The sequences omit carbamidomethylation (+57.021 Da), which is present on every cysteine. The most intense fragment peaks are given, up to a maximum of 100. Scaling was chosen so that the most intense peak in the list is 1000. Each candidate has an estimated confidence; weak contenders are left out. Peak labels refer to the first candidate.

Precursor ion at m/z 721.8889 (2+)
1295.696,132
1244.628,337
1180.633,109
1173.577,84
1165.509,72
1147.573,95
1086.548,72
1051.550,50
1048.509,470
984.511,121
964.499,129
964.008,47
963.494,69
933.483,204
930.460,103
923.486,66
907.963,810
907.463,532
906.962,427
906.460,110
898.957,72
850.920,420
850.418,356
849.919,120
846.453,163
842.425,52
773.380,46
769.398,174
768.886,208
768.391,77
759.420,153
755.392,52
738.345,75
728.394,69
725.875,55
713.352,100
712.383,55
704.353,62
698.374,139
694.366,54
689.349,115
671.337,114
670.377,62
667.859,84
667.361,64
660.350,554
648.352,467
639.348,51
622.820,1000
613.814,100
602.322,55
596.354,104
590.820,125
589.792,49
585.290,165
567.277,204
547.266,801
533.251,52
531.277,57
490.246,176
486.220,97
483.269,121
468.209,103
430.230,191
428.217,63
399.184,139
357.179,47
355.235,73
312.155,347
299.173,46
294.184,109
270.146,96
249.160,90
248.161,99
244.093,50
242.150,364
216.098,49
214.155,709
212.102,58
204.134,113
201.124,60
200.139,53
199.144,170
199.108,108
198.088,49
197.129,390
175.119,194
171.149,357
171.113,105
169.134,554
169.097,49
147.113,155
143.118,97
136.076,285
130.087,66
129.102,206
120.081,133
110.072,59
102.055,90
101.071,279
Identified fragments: 171.149 = a2, 175.119 = y1, 199.144 = b2, 312.155 = PVD internal, 399.184 = PVDS internal, 483.269 = y5-64, 486.220 = PVDSS internal, 490.246 = y4, 547.266 = y5, 585.290 = PVDSSV internal, 590.820 = y12-64(2+), 596.354 = y6-64, 613.814 = y12-18(2+), 622.820 = y12(2+), 660.350 = y6, 759.420 = y7, 846.453 = y8, 933.483 = y9, 984.511 = y10-64, 1048.509 = y10, 1147.573 = y11, 1180.633 = y12-64, 1244.628 = y12
Peptide call: VVPVDSSVLGPM(+15.99)AR
How sure: near certain
Modifications: oxidation on M12 | Elemental formula: C62H107N17O20S | Error: +2.3 ppm | Matched intensity: 35% | Bond coverage: 10 of 13 | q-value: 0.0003 | Precursor neutral mass: 1441.763 Da | Stretches of unproven order: P11-A13

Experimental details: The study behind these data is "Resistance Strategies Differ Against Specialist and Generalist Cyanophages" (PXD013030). Sample details: organism: Synechococcus; treatment: cyanophage infection. Protease for the digest: trypsin. Acquisition: HCD on Q Exactive.